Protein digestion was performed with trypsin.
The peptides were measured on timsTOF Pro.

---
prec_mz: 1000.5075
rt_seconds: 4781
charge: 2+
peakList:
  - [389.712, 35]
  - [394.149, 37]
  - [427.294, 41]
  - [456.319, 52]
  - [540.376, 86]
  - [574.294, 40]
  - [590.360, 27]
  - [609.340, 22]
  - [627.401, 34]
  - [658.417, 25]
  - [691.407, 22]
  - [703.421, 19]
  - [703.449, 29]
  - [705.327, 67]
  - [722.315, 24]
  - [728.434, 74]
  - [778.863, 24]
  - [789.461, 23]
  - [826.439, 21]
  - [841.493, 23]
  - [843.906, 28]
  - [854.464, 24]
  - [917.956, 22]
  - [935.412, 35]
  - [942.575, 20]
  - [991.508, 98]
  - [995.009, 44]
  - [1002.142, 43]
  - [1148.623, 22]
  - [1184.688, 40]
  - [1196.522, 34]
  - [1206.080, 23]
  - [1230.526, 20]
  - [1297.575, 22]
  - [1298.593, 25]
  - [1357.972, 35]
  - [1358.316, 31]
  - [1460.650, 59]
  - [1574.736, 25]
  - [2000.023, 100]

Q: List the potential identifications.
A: SLIILYTNFETMDGLNR
Match probability: 0.99
Competing matches: none

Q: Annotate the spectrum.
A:
* 427.29 = b4
* 540.38 = b5
* 574.29 = y5
* 703.45 = b6
* 705.33 = y6
* 722.32 = y12-NH3 2+
* 778.86 = y13-NH3 2+
* 843.91 = y14 2+
* 935.41 = y8
* 991.51 = parent-H2O 2+
* 1196.52 = y10
* 1297.58 = y11
* 1460.65 = y12